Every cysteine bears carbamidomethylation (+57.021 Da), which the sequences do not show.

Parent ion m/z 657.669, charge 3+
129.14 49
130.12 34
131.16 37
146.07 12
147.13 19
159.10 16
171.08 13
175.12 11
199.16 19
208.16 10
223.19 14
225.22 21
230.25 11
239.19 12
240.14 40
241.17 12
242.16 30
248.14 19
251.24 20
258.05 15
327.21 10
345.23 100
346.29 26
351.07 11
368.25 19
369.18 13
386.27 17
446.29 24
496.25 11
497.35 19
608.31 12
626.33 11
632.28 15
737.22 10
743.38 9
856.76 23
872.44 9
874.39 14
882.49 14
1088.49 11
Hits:
- IQQQEQKEQAQWTPTK [almost certain]
PTMs: none | Chemical formula: C85H135N25O29 | Theoretical neutral mass: 1969.9858 Da | Cleavages seen: 7 of 15 | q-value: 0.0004 | Observed mass: 1969.985 Da | Order not shown by the fragments: I1-Q2, Q3-K7, E8-Q11
Annotation: y(1)-H2O = 129.14, y(1) = 147.13, immonium W = 159.10, b(2)-NH3 = 225.22, y(2)-H2O = 230.25, b(2) = 242.16, y(2) = 248.14, y(3)-H2O = 327.21, y(3) = 345.23, y(4) = 446.29, y(5) = 632.28, y(6)-NH3 = 743.38, y(9) = 1088.49

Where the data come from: Source organism: Rattus norvegicus. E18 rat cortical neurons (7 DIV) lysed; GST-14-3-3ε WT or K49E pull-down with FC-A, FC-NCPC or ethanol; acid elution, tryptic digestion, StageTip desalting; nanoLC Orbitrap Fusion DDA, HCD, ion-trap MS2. Sample conditions: material: cortical neuron lysate; time: 7 days in vitro; extract: GST-14-3-3 epsilon pull-down. The proteins underwent trypsin digestion. Instrument of acquisition: Orbitrap Fusion. MS2 resolution: low (0.5 m/z tolerance).